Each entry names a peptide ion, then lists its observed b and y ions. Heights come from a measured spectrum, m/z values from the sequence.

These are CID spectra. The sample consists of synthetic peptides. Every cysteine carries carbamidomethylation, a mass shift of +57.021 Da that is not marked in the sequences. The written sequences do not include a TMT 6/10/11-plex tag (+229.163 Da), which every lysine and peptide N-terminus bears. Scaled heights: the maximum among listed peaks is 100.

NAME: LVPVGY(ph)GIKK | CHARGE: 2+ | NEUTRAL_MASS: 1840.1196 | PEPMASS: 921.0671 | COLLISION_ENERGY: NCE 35
#	M/Z	INTENSITY %	assignment
1	343.254	34	b1
2	376.276	9	y1
3	442.323	79	b2
4	539.375	2	b3
5	602.349	4	y6 2+
6	638.444	16	b4
7	651.883	12	y7 2+
8	695.465	4	b5
9	700.409	56	y8 2+
10	733.534	15	y2
11	749.944	25	y9 2+
12	846.618	2	y3
13	903.639	21	y4
14	938.495	2	b6
15	995.516	2	b7
16	1108.600	6	b8
17	1146.669	2	y5
18	1203.690	18	y6
19	1302.759	23	y7
20	1399.811	100	y8
21	1465.858	10	b9
22	1498.880	13	y9
//

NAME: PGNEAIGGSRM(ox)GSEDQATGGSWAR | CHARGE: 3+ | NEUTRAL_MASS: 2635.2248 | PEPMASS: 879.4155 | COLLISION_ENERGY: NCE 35
#	M/Z	INTENSITY %	assignment
1	794.883	8	b14 2+
2	811.451	8	b6
3	852.396	100	b15 2+
4	933.454	50	y9
5	1048.481	8	y10
6	1231.564	8	b23 2+
//

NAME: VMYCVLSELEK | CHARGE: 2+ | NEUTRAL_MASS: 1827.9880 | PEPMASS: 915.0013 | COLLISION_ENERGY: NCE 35
#	M/Z	INTENSITY %	assignment
1	329.239	42	b1
2	376.276	55	y1
3	460.279	54	b2
4	505.318	33	y2
5	618.402	66	y3
6	623.342	42	b3
7	747.445	32	y4
8	783.373	66	b4
9	834.477	100	y5
10	882.442	72	b5
11	947.561	80	y6
12	995.526	74	b6
13	1046.630	39	y7
14	1082.558	27	b7
15	1206.660	62	y8
16	1211.600	37	b8
17	1324.684	30	b9
18	1369.724	59	y9
19	1453.727	47	b10
20	1500.764	78	y10
//

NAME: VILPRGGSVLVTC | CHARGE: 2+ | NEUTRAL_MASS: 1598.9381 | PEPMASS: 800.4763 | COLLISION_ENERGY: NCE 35
#	M/Z	INTENSITY %	assignment
1	280.096	11	y2
2	329.239	21	b1
3	379.165	1	y3
4	433.295	1	b6 2+
5	442.323	25	b2
6	505.321	5	b8 2+
7	554.856	18	b9 2+
8	555.407	31	b3
9	611.398	80	b10 2+
10	652.460	2	b4
11	660.932	100	b11 2+
12	711.456	70	b12 2+
13	735.371	2	y7
14	808.561	3	b5
15	865.582	1	b6
16	922.604	1	b7
17	948.493	3	y9
18	1009.636	2	b8
19	1045.546	52	y10
20	1108.704	14	b9
21	1158.630	29	y11
22	1221.788	27	b10
23	1271.714	56	y12
24	1320.856	38	b11
25	1421.904	8	b12
//

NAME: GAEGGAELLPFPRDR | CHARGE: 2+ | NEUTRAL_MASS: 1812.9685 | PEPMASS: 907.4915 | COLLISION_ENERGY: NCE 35
#	M/Z	INTENSITY %	assignment
1	358.229	2	b2
2	487.271	11	b3
3	543.300	1	y4
4	601.314	1	b5
5	664.359	5	y12 2+
6	672.351	2	b6
7	690.368	1	y5
8	728.881	2	y13 2+
9	762.922	2	b13 2+
10	764.399	4	y14 2+
11	787.421	7	y6
12	801.394	18	b7
13	820.436	100	b14 2+
14	900.505	4	y7
15	914.478	6	b8
16	1013.589	4	y8
17	1027.562	14	b9
18	1270.690	1	y11
19	1271.683	5	b11
20	1327.712	8	y12
21	1524.837	2	b13
22	1639.864	39	b14
//

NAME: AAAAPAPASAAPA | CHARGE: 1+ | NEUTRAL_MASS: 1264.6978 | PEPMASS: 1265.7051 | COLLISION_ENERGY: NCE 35
#	M/Z	INTENSITY %	assignment
1	372.244	9	b2
2	443.282	26	b3
3	514.319	57	b4
4	584.304	7	y7
5	611.371	6	b5
6	682.409	49	b6
7	752.394	30	y9
8	779.461	5	b7
9	823.431	10	y10
10	850.498	14	b8
11	894.468	3	y11
12	937.530	26	b9
13	965.505	3	y12
14	1008.568	82	b10
15	1079.605	100	b11
16	1176.657	32	b12
//

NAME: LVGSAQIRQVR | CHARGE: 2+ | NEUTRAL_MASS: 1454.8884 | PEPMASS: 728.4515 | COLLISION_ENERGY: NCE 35
#	M/Z	INTENSITY %	assignment
1	274.187	5	y2
2	343.254	81	b1
3	402.246	24	y3
4	442.323	43	b2
5	499.344	19	b3
6	507.794	14	y9 2+
7	527.832	29	b8 2+
8	557.328	24	y10 2+
9	558.347	19	y4
10	586.376	19	b4
11	591.861	24	b9 2+
12	641.396	62	b10 2+
13	657.413	43	b5
14	671.431	33	y5
15	785.472	33	b6
16	799.490	10	y6
17	870.527	10	y7
18	898.556	29	b7
19	957.559	33	y8
20	1014.580	33	y9
21	1054.657	38	b8
22	1113.649	38	y10
23	1182.716	14	b9
24	1281.784	100	b10
//

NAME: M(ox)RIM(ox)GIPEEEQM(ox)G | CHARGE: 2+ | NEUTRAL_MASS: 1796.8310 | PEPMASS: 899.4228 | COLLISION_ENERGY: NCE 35
#	M/Z	INTENSITY %	assignment
1	659.838	3	b9 2+
2	724.360	6	b10 2+
3	788.389	6	b11 2+
4	835.314	100	y7
5	861.907	6	b12 2+
6	963.532	12	b6
//

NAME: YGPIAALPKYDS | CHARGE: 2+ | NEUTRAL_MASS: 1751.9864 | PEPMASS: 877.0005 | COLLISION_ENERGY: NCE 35
#	M/Z	INTENSITY %	assignment
1	393.234	8	b1
2	450.255	7	b2
3	660.392	9	b4
4	685.434	11	b9 2+
5	731.429	13	b5
6	741.398	1	y4
7	766.966	9	b10 2+
8	802.466	17	b6
9	824.479	100	b11 2+
10	838.451	33	y5
11	915.550	19	b7
12	951.535	8	y6
13	1022.572	10	y7
14	1093.609	7	y8
15	1303.746	6	y10
16	1360.767	8	y11
//

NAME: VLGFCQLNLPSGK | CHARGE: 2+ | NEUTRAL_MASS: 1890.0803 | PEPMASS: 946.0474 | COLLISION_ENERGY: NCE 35
#	M/Z	INTENSITY %	assignment
1	329.239	10	b1
2	376.276	4	y1
3	433.297	7	y2
4	442.323	12	b2
5	499.344	9	b3
6	520.329	4	y3
7	617.382	100	y4
8	646.413	12	b4
9	730.466	21	y5
10	781.932	2	y12 2+
11	806.443	10	b5
12	844.509	25	y6
13	934.502	9	b6
14	957.593	10	y7
15	1047.586	20	b7
16	1085.652	7	y8
17	1161.629	35	b8
18	1245.682	13	y9
19	1274.713	62	b9
20	1392.751	6	y10
21	1449.772	19	y11
22	1458.798	3	b11
23	1515.819	2	b12
24	1562.856	18	y12
//